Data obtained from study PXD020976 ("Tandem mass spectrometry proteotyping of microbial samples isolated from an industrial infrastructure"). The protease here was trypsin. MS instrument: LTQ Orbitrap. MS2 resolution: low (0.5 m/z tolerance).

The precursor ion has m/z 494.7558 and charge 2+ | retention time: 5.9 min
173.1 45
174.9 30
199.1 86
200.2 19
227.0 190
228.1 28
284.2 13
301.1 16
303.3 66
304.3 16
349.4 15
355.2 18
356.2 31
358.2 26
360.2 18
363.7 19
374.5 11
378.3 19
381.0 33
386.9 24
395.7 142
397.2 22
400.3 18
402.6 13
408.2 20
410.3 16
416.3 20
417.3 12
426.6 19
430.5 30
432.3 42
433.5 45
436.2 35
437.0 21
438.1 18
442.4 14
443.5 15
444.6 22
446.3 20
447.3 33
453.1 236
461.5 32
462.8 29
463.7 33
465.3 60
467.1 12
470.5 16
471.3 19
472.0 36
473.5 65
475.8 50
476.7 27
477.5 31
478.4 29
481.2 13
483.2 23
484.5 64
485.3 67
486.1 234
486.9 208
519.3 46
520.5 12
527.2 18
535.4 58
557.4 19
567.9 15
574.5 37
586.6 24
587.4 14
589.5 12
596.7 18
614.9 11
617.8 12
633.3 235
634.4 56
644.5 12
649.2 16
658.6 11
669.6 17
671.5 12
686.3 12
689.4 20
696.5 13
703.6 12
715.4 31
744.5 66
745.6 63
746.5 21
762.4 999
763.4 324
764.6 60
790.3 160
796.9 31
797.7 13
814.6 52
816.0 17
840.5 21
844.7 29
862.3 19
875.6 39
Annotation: {"y3": 303.3, "y4": 432.3, "y5": 519.3, "y6": 633.3, "y7": 762.4, "y8": 875.6, "b2": 227.0, "b3": 356.2, "b4-NH3": 453.1, "a2": 199.1, "parent-H2O²⁺": 486.1, "y5 iso1": 520.5, "y6 iso1": 634.4, "y7 iso1": 763.4}
Hits:
- IIENSEGAR	almost certain, 99%
Modified residues: none
Elemental formula: C40H69N13O16
Theoretical neutral mass: 987.4985 Da
Error: -1.5 ppm
Backbone bonds with an ion: 6 of 8
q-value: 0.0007
Stretches of unproven order: G7-R9